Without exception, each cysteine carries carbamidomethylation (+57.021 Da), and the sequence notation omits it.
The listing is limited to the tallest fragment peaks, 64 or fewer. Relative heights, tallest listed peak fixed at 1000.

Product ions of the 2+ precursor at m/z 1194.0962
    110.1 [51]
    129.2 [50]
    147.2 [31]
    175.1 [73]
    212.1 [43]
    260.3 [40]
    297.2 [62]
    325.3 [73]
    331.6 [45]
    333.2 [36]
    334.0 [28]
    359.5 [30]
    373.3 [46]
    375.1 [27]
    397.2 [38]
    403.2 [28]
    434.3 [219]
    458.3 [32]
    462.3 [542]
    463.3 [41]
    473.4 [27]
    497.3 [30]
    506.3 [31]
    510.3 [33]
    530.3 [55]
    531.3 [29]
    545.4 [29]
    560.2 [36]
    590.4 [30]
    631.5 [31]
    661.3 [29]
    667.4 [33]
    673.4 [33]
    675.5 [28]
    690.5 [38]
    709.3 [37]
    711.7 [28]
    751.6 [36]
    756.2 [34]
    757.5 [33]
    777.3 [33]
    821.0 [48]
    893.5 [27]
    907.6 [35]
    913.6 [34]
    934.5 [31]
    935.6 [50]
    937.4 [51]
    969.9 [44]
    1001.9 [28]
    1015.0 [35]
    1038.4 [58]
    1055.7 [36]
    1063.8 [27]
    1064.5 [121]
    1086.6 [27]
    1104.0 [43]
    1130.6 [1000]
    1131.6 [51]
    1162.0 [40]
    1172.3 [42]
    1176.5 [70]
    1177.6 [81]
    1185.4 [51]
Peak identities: -
Peptide matches: none found
Observed mass: 2386.178 Da

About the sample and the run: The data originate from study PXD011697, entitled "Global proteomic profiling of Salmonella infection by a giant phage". The sample was sourced from Salmonella phage SPN3US. Recorded for this sample: material: cells; medium: M9CA medium with glucose. Proteolysis was carried out with trypsin. Instrument of acquisition: Orbitrap Fusion Lumos. Low-resolution MS/MS; allow 0.5 m/z on fragment masses.